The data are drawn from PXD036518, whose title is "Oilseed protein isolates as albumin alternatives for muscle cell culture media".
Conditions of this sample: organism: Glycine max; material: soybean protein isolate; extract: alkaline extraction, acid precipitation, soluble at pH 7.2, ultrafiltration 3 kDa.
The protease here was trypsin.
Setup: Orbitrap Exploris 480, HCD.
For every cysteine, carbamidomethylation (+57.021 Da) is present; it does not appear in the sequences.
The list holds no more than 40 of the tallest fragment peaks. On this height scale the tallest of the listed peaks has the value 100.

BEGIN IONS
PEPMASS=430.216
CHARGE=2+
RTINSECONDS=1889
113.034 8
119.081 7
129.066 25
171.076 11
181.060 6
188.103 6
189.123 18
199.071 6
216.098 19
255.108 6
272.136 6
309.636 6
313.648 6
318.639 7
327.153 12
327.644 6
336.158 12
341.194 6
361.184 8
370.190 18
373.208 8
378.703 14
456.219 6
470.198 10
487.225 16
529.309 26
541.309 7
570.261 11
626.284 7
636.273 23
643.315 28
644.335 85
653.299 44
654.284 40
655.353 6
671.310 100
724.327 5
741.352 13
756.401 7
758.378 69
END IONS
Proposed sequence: TNDRPSIG, 0.99
Molecular formula: C34H58N12O14; Calculated monoisotopic mass: 858.4195 Da; Share of listed intensity explained: 74%; Bonds covered: 5 of 7; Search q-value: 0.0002; Observed mass: 858.417 Da; Order taken from the database: P5-S6, I7-G8
Peaks accounted for: 671.310 b6, 644.335 y6, 758.378 y7, 653.299 b6-H2O, 654.284 b6-NH3, 643.315 a6, 529.309 y5, 216.098 b2, 189.123 y2, 487.225 b4, 741.352 y7-NH3, 327.153 b6-H2O++, 336.158 b6++, 470.198 b4-NH3, 373.208 y4, 272.136 int DR, 199.071 b2-NH3, 327.644 b6-NH3++, 456.219 int DRPS, 341.194 int RPS, 188.103 a2